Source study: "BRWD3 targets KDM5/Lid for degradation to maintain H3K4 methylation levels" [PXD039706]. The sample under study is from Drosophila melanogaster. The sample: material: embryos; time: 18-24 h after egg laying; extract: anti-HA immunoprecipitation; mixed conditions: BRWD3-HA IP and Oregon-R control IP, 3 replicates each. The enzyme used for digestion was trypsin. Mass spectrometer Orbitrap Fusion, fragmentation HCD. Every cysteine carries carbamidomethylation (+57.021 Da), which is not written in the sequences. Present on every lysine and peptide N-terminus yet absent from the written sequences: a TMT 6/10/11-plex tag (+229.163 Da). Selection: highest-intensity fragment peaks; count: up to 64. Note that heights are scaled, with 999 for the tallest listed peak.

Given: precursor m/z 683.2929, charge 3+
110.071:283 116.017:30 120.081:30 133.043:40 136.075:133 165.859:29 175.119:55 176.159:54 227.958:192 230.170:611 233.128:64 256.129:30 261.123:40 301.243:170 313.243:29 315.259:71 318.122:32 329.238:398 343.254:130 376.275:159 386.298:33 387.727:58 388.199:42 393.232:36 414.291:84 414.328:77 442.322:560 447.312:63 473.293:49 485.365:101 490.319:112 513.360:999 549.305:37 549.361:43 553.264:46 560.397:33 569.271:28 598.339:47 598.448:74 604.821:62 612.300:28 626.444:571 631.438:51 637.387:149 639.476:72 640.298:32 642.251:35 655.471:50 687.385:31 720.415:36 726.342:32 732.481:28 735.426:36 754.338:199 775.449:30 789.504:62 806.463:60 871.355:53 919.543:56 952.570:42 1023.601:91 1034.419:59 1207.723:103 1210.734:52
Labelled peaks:
ion	m/z
y1 +R	175.119
y4 +FCC	642.251
y6 +TQ	871.355
y7 +Y	1034.419
b1 +Y	393.232
b2 +C	553.264
b3 +S	640.298
b4 +N	754.338
y2-17	318.122
a3	612.300
a4	726.342
F immonium	120.081
C(cam) immonium	133.043
Y immonium	136.075
intact tag	230.170
Candidate sequences:
1) YCSNPYYTQFCCR (high)
Formula: C86[13C]4H127N22[15N]O26S3
Calculated mass: 2046.8589 Da
Precursor error: -1.0 ppm
Matched intensity: 20%
Bond coverage: 8 of 12